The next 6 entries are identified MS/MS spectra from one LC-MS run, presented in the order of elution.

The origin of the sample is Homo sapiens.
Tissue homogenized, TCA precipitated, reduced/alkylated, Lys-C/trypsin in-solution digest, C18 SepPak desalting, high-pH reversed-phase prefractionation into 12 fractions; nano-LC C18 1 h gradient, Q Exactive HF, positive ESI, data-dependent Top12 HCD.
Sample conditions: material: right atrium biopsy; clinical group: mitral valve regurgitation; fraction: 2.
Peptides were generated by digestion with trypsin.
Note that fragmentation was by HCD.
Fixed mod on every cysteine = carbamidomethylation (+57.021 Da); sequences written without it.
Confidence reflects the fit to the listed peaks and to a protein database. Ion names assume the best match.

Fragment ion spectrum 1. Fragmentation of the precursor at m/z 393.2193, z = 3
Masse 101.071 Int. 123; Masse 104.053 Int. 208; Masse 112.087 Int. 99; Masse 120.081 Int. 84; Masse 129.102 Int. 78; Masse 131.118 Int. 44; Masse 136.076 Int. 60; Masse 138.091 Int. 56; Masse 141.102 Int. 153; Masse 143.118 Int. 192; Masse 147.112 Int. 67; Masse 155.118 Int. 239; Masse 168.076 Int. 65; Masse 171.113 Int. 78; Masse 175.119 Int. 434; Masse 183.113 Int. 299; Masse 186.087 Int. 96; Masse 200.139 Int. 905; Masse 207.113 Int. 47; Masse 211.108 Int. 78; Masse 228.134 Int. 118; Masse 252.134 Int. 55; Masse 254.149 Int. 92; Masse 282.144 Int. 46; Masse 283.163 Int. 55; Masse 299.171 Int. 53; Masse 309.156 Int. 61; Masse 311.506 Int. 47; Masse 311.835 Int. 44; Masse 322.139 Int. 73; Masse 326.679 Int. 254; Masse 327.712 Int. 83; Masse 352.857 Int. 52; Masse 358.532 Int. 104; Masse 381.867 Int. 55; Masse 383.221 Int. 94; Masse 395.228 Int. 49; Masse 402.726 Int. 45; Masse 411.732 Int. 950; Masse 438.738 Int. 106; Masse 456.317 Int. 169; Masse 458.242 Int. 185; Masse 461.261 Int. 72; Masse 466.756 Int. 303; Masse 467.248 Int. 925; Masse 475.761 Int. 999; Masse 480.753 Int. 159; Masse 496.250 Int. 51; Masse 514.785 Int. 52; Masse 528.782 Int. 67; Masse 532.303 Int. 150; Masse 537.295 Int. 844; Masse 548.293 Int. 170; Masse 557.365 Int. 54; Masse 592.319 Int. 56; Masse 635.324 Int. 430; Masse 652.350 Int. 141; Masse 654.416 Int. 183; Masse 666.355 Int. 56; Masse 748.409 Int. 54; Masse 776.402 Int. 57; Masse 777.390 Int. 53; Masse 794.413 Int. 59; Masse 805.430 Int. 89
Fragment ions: 175.119 is y1 +R | 283.163 is y4(2+) +SFR | 652.350 is y5 +S | 326.679 is y5(2+) | 383.221 is y6(2+) +I | 411.732 is y7(2+) +G | 475.761 is y8(2+) +Q | 532.303 is y9(2+) +L | 228.134 is b2 +NL | 461.261 is y3-NH3 | 548.293 is y4-NH3 | 635.324 is y5-NH3 | 748.409 is y6-NH3 | 805.430 is y7-NH3 | 402.726 is y7-H2O(2+) | 466.756 is y8-H2O(2+) | 467.248 is y8-NH3(2+) | 211.108 is b2-NH3 | 200.139 is a2 | 143.118 is GI-CO internal | 171.113 is GI internal | 186.087 is QG internal | 299.171 is LQG internal | 322.139 is SSF internal | 101.071 is imm. Q | 112.087 is imm. R-NH3 | 120.081 is imm. F
Putative IDs:
  NLQGISSFRR, confident

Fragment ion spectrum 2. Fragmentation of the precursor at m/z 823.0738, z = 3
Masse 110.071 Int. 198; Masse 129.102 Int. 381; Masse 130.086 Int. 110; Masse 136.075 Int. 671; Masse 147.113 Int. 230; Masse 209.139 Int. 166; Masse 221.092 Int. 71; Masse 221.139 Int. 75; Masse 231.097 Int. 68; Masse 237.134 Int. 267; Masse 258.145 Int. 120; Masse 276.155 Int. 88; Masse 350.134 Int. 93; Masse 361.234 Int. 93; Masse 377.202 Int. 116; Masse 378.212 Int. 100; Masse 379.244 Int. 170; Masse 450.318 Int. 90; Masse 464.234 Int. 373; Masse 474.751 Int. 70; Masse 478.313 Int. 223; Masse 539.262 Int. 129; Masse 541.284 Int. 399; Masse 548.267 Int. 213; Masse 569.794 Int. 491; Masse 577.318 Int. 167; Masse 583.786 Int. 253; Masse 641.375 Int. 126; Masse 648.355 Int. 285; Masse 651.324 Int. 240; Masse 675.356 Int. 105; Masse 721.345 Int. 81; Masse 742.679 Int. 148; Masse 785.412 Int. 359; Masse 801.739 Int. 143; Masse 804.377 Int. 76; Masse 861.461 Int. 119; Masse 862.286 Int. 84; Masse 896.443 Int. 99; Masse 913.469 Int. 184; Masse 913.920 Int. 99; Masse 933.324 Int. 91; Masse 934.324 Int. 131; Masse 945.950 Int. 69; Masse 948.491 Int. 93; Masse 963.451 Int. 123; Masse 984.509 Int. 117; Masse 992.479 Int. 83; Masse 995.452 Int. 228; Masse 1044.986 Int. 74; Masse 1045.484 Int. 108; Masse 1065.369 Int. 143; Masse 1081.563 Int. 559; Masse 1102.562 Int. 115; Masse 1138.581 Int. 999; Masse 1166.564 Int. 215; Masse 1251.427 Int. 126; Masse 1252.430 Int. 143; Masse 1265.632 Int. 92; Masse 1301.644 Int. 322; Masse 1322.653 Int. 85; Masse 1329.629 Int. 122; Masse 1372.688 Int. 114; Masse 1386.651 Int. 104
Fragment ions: 147.113 is y1 +K | 276.155 is y2 +E | 377.202 is y3 +T | 464.234 is y4 +S | 577.318 is y5 +I | 648.355 is y6 +A | 785.412 is y7 +H | 913.469 is y8 +Q | 984.509 is y9 +A | 1081.563 is y10 +P | 541.284 is y10(2+) | 1138.581 is y11 +G | 569.794 is y11(2+) | 1301.644 is y12 +Y | 651.324 is y12(2+) | 1372.688 is y13 +A | 913.920 is y17(2+) | 995.452 is y18(2+) +Y | 1044.986 is y19(2+) +V | 742.679 is y20(3+) +H | 379.244 is b3 +KIH | 478.313 is b4 +V | 641.375 is b5 +Y | 861.461 is b7 +GY | 948.491 is b8 +S | 474.751 is b8(2+) | 548.267 is b9(2+) +M(+15.99) | 1166.564 is b10 +A | 583.786 is b10(2+) | 1329.629 is b11 +Y | 1386.651 is b12 +G | 945.950 is b17(2+) | 129.102 is y1-H2O | 130.086 is y1-NH3 | 258.145 is y2-H2O | 896.443 is y8-NH3 | 963.451 is y18-CH4SO(2+) | 361.234 is b3-H2O | 539.262 is b9-H2O(2+) | 1102.562 is b10-CH4SO | 1265.632 is b11-CH4SO | 1322.653 is b12-CH4SO | 450.318 is a4 | 801.739 is prec-CH4SO(3+) | 209.139 is HV-CO internal | 221.092 is YG internal | 231.097 is TE internal | 237.134 is HV internal | 110.071 is imm. H | 136.075 is imm. Y | 1045.484 is y19(2+) iso1
Putative IDs:
  KIHVYGYSM(+15.99)AYGPAQHAISTEK, confident

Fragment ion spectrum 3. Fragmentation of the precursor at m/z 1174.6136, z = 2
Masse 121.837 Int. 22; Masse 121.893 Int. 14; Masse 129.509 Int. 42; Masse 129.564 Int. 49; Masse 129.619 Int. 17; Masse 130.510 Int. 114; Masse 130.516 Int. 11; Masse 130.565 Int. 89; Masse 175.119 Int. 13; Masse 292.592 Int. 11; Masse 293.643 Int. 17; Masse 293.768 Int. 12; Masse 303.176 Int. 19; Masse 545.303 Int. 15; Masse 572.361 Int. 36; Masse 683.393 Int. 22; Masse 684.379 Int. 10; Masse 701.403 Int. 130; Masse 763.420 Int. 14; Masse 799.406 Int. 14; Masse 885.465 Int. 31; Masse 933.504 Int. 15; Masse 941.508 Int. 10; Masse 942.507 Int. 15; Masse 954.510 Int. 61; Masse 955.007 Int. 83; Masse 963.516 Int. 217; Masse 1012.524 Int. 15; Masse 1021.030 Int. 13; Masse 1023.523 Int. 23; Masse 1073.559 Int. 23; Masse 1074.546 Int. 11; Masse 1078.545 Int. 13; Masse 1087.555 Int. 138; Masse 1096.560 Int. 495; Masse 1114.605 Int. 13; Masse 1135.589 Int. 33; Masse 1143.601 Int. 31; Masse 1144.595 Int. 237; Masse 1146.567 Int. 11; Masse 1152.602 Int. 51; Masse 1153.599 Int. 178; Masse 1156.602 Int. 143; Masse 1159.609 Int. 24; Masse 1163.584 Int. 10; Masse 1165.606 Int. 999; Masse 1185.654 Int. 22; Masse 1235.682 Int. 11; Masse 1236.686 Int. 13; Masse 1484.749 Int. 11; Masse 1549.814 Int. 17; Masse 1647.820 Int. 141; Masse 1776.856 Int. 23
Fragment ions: 175.119 is y1 +R | 303.176 is y2 +Q | 572.361 is y4 +LR | 701.403 is y5 +E | 1163.584 is y9 | 1484.749 is y12 +HLA | 963.516 is y16(2+) | 1021.030 is y17(2+) +D | 763.420 is b7 | 1114.605 is b10 +THL | 1185.654 is b11 +A | 1647.820 is b15 | 1776.856 is b16 +E | 1023.523 is b18(2+) +LR | 1087.555 is b19(2+) +Q | 683.393 is y5-H2O | 684.379 is y5-NH3 | 799.406 is y6-NH3 | 954.510 is y16-H2O(2+) | 955.007 is y16-NH3(2+) | 1012.524 is y17-NH3(2+) | 1078.545 is b19-H2O(2+) | 1165.606 is prec-H2O(2+)
Putative IDs:
  AHVDALRTHLAPYSDELRQR, confident

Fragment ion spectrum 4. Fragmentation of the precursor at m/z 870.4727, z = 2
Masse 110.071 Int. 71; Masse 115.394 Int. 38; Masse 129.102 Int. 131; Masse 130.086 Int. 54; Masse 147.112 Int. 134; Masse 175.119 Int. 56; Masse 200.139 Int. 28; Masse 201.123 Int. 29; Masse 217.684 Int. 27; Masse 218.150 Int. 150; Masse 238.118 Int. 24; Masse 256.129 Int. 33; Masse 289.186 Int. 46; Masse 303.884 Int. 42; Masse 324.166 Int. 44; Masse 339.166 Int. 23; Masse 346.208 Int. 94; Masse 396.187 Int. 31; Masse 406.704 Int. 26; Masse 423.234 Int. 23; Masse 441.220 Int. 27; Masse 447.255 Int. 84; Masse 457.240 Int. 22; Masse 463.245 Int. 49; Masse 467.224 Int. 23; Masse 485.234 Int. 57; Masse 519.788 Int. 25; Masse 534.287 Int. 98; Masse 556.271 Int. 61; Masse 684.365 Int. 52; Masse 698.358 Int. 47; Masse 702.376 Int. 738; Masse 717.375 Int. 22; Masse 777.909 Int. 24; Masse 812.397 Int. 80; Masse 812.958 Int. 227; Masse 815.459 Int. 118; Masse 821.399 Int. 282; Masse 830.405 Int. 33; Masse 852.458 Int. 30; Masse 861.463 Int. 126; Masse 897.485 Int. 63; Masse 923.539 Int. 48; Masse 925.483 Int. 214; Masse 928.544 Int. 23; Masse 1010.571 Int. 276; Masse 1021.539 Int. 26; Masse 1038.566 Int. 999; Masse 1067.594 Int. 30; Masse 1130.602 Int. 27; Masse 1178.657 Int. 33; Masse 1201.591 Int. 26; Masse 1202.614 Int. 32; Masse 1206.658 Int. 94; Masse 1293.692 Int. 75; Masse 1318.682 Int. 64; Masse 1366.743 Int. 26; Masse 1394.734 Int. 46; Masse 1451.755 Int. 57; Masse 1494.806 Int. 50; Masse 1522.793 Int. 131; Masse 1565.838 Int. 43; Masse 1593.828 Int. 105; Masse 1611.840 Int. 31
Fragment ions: 147.112 is y1 +K | 218.150 is y2 +A | 289.186 is y3 +A | 346.208 is y4 +G | 447.255 is y5 +T | 534.287 is y6 +S | 702.376 is y8 +PA | 815.459 is y9 +I | 928.544 is y10 +I | 812.958 is y17(2+) | 698.358 is b7 | 812.397 is b8 +N | 925.483 is b9 +I | 463.245 is b9(2+) | 1038.566 is b10 +I | 519.788 is b10(2+) | 1206.658 is b12 +PA | 1293.692 is b13 +S | 1394.734 is b14 +T | 1451.755 is b15 +G | 1522.793 is b16 +A | 1593.828 is b17 +A | 129.102 is y1-H2O | 130.086 is y1-NH3 | 200.139 is y2-H2O | 201.123 is y2-NH3 | 684.365 is y8-H2O | 1021.539 is b10-NH3 | 717.375 is b15-H2O(2+) | 897.485 is a9 | 1010.571 is a10 | 1178.657 is a12 | 1366.743 is a14 | 1494.806 is a16 | 1565.838 is a17 | 861.463 is prec-H2O(2+) | 238.118 is PAS-H2O internal | 256.129 is PAS internal | 485.234 is PASTGA internal
Putative IDs:
  DGRGALQNIIPASTGAAK, confident

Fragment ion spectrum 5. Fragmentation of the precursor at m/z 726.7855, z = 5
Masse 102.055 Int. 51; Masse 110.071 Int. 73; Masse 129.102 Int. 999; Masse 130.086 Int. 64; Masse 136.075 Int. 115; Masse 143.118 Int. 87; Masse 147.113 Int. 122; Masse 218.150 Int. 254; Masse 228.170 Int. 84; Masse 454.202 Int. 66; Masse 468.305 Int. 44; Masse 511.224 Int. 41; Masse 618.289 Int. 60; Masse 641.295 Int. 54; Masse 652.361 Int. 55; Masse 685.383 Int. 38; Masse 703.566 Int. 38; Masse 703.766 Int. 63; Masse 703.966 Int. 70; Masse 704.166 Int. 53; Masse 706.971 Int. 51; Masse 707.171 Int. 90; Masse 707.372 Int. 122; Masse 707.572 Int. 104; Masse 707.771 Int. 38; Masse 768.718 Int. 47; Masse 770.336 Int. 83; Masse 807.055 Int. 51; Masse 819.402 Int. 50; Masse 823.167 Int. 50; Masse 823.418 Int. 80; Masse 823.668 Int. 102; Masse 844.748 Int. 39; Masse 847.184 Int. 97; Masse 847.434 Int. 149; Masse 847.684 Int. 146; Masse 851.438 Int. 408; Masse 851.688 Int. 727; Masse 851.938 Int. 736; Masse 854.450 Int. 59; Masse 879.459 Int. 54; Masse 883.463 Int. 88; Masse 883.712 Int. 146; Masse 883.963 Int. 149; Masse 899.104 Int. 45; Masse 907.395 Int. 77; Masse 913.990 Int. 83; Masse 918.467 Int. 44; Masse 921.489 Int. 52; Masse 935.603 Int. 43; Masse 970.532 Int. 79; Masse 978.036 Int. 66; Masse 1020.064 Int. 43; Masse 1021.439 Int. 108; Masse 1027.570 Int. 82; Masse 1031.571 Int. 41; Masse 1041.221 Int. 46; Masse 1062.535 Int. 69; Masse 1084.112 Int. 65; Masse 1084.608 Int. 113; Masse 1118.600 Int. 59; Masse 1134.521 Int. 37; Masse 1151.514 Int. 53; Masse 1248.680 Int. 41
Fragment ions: 147.113 is y1 +K | 218.150 is y2 +A | 641.295 is y5 +MYE | 770.336 is y6 +E | 907.395 is y7 +H | 454.202 is y7(2+) | 1021.439 is y8 +N | 511.224 is y8(2+) | 1134.521 is y9 +L | 618.289 is y10(2+) +T | 768.718 is y19(3+) | 807.055 is y20(3+) +D | 844.748 is y21(3+) +I | 899.104 is y22(3+) +Y | 706.971 is y29(5+) | 228.170 is b2 +VK | 935.603 is b8 | 468.305 is b8(2+) | 978.036 is b16(2+) | 652.361 is b16(3+) | 1027.570 is b17(2+) +V | 685.383 is b17(3+) | 1084.112 is b18(2+) +L | 129.102 is y1-H2O | 130.086 is y1-NH3 | 102.055 is imm. E | 110.071 is imm. H | 136.075 is imm. Y | 707.171 is y29(5+) iso1 | 707.372 is y29(5+) iso2 | 707.572 is y29(5+) iso3 | 1084.608 is b18(2+) iso1
Putative IDs:
  VKLERPVIYIDQTRENVLVETLNHEMYEAK, confident

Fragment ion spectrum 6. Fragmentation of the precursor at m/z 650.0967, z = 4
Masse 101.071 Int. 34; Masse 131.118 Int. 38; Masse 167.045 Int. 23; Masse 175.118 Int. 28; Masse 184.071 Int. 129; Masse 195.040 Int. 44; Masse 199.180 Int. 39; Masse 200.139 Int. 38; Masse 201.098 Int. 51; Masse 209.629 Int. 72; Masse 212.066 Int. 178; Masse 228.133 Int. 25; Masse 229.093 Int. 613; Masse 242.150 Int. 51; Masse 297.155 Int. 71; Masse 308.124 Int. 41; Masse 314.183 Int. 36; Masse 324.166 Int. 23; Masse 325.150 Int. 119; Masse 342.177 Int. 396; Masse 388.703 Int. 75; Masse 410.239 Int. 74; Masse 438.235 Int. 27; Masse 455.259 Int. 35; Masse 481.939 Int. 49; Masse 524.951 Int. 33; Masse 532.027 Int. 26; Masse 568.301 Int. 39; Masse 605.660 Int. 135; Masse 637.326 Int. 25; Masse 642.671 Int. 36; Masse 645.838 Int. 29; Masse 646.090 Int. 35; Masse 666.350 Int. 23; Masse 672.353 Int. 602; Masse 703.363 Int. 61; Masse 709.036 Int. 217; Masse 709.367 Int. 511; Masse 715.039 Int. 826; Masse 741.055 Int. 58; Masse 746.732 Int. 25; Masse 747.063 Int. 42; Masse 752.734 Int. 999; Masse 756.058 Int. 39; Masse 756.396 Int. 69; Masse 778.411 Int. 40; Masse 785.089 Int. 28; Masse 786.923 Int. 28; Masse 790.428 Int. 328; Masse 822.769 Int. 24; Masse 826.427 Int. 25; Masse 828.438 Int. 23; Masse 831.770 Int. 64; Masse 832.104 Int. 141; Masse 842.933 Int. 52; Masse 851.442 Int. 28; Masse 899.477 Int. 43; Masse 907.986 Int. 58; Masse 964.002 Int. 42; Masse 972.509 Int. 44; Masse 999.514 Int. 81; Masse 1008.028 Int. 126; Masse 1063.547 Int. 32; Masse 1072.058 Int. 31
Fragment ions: 175.118 is y1 +R | 209.629 is y3(2+) +RS | 388.703 is y6(2+) +QTE | 481.939 is y12(3+) | 786.923 is y13(2+) +E | 524.951 is y13(3+) | 851.442 is y14(2+) +E | 907.986 is y15(2+) +L | 605.660 is y15(3+) | 972.509 is y16(2+) +E | 1008.028 is y17(2+) +A | 672.353 is y17(3+) | 1072.058 is y18(2+) +Q | 715.039 is y18(3+) | 752.734 is y19(3+) +L | 790.428 is y20(3+) +L | 828.438 is y21(3+) +N | 229.093 is b2 +NN | 342.177 is b3 +L | 455.259 is b4 +L | 778.411 is y13-NH3(2+) | 842.933 is y14-NH3(2+) | 899.477 is y15-NH3(2+) | 964.002 is y16-NH3(2+) | 999.514 is y17-NH3(2+) | 1063.547 is y18-NH3(2+) | 212.066 is b2-NH3 | 324.166 is b3-H2O | 325.150 is b3-NH3 | 438.235 is b4-NH3 | 637.326 is b6-NH3 | 201.098 is a2 | 314.183 is a3 | 645.838 is prec-NH3(4+) | 200.139 is NL-CO internal | 228.133 is NL internal | 242.150 is LQ internal | 101.071 is imm. Q | 646.090 is prec-NH3(4+) iso1
Putative IDs:
  NNLLQAELEELRAVVEQTERSR, confident